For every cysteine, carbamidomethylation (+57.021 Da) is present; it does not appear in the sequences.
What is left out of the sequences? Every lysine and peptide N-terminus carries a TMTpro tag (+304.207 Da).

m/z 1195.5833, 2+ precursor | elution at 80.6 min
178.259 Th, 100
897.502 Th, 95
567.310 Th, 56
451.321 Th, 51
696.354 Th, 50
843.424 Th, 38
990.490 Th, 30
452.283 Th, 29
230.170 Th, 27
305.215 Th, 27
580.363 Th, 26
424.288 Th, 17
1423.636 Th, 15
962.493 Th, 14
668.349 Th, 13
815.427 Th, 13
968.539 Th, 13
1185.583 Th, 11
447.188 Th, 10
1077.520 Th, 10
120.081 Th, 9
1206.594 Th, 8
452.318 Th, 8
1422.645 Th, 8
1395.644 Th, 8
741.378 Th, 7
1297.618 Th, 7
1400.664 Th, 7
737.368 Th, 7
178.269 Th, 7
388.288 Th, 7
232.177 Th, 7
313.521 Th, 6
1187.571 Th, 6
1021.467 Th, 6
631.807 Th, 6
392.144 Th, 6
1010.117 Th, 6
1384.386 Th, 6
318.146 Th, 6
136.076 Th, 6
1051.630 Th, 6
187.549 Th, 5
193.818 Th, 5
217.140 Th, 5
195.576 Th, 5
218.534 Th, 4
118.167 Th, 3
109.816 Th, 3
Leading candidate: FDEFFSQGCAPGYEK [secure]
Mods: only the fixed ones
Molecular formula: C97[13C]14H158N20[15N]4O32S
Calculated monoisotopic mass: 2389.1546 Da
Explained intensity: 64%
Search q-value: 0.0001
Precursor neutral mass: 2389.152 Da
Residues the ladder does not order: G8-C9, P11-Y13
Peaks accounted for:
mz,ion
120.08,F immonium
136.08,Y immonium
305.22,cleaved tag
318.15,PGY internal
392.14,DEF internal
424.29,a1
447.19,PGYE internal
451.32,y1
452.28,b1
567.31,b2
580.36,y2
696.35,b3
815.43,a4
843.42,b4
897.50,y5
962.49,a5
968.54,y6
990.49,b5
1077.52,b6
1185.58,y8
1187.57,b7-H2O
1422.65,b9

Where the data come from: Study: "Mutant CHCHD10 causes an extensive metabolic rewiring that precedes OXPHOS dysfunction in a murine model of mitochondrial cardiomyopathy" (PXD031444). Sample from Mus musculus. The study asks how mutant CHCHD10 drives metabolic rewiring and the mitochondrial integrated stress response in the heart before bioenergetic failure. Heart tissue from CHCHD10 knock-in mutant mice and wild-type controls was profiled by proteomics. The peptides come from proteins digested with trypsin. MS2 spectra: HCD, acquired on Orbitrap Fusion Lumos.